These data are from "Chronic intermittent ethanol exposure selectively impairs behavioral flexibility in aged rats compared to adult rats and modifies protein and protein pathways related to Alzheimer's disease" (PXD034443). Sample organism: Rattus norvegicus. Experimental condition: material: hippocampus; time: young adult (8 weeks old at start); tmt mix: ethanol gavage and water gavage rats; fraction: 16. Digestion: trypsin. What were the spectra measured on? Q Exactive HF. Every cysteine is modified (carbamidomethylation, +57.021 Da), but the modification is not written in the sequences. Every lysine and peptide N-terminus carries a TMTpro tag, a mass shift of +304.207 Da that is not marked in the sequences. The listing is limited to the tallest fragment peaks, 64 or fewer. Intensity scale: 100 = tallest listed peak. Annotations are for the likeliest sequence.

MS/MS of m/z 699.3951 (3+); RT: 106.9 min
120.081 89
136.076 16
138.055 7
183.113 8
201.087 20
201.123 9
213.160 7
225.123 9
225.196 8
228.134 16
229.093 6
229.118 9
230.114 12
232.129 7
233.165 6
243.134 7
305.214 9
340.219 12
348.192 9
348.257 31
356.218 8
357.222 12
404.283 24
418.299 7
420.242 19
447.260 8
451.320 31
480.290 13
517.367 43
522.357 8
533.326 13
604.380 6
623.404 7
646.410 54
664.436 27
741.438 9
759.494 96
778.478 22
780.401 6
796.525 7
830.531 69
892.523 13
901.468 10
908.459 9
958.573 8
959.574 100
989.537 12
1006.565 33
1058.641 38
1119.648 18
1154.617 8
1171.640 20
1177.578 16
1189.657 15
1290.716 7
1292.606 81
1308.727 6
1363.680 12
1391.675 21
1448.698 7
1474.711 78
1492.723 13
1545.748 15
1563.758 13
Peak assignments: 232.129 -> y2+ +NV, 404.283 -> b1+ +V, 517.367 -> b2+ +L, 664.436 -> b3+ +F, 778.478 -> b4+ +N, 892.523 -> b5+ +N, 1006.565 -> b6+ +N, 1119.648 -> b7+ +L, 989.537 -> b6-NH3+, 1189.657 -> b8-NH3+, 348.192 -> int(LSF), 447.260 -> int(SFIV), 120.081 -> Imm-F, 305.214 -> tag ion
Peptide call: VLFNNNLSFIVVEANV (0.99)
Modifications: only the fixed ones
Calculated monoisotopic mass: 2095.1638 Da
Protein: Histamine N-methyltransferase (Hnmt, Q01984)
Protein positions: 280-295
Neutral mass: 2095.163 Da